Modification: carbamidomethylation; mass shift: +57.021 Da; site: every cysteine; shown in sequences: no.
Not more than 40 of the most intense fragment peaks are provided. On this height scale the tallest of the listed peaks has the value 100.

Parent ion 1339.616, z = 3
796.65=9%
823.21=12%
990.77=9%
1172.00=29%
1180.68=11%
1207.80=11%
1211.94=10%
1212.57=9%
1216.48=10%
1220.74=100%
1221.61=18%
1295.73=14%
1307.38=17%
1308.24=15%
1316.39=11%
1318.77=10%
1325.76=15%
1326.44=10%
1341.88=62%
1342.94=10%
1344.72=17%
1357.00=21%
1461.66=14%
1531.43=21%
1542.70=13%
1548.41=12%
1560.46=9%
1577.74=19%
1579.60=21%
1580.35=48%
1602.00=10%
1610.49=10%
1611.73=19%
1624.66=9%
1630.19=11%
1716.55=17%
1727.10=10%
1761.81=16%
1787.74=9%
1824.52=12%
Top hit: unknown
Neutral mass: 4015.826 Da

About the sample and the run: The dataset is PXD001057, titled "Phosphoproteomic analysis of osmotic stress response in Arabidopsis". The sample is from Arabidopsis thaliana. Recorded for this sample: strain: Columbia-0; genotype: wild type; time: 10 d growth, 5 min treatment; medium: modified Murashige and Skoog liquid medium with 1% sucrose; extract: soluble fraction, phosphopeptides enriched by TiO2; fraction: SCX fraction 6. Data acquired on LTQ Orbitrap. Fragment tolerance: 0.5 m/z.